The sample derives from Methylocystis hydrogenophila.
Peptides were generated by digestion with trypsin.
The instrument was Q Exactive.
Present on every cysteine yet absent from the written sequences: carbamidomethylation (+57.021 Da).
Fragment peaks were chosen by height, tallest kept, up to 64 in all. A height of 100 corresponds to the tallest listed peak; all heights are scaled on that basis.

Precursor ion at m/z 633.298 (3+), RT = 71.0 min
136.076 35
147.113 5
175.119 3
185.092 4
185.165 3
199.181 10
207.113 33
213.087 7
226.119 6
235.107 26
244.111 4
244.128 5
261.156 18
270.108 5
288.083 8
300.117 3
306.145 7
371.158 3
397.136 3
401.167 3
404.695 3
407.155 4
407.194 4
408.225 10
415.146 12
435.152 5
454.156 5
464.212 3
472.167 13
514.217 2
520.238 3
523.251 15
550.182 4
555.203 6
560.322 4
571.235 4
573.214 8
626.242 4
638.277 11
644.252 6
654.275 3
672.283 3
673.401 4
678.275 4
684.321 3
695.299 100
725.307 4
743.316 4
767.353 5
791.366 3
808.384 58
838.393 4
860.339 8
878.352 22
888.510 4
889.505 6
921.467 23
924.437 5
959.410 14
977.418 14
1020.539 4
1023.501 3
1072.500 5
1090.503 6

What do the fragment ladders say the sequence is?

With a charge of 3+, the precursor at m/z 633.298 amounts to 1896.872 Da as a neutral molecule.

y ladder (C-terminus first), start = water + proton (19.018):
y1 147.113: +128.095 = K
y2 261.156: +114.043 = N
y3 408.225: +147.069 = F
y4 523.251: +115.026 = D
y5 638.277: +115.026 = D
y6 695.299: +57.022 = G
y7 808.384: +113.085 = L/I
y8 921.467: +113.083 = L/I
y9 1020.539: +99.072 = V
From the last y ion up to MH+: 877.34 = an open gap

The b ions, taken from the N-terminus, build up from a proton (1.007):
b2 235.107: +234.100 = a gap (could be A + Y, or F + S, or H + P, in either order)
b3 306.145: +71.038 = A
b4 407.194: +101.049 = T
b5 464.212: +57.018 = G
b(n) 878.352: +414.140 = an open gap
b(n) 977.418: +99.066 = V
b(n) 1090.503: +113.085 = L/I

What the steps support is [234.100]ATG[414.140]VLLGDDFNK; they leave the rest open. L is written for L/I.

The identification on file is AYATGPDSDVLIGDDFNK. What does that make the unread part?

Gap 234.100 -> AY (234.100)
Gap 414.140 -> PDSD (414.139)
The peptide's calculated mass is 1896.874 Da.

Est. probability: 99%
Ion assignments: Y immonium at 136.076, y1 at 147.113, internal PD-CO at 185.092, a2 at 207.113, internal PD at 213.087, b2 at 235.107, y2-NH3 at 244.128, y2 at 261.156, internal GPD at 270.108, internal GDD at 288.083, internal PDS at 300.117, b3 at 306.145, internal TGPD at 371.158, internal IGDD at 401.167, y7(2+) at 404.695, b4 at 407.194, y3 at 408.225, internal PDSD at 415.146, internal GDDF at 435.152, b5 at 464.212, internal PDSDV at 514.217, y4 at 523.251, y5 at 638.277, y6-NH3 at 678.275, y6 at 695.299, y7 at 808.384, b9-H2O at 860.339, b9 at 878.352, y8 at 921.467, b10-H2O at 959.410, b10 at 977.418, y9 at 1020.539, b11-H2O at 1072.500, b11 at 1090.503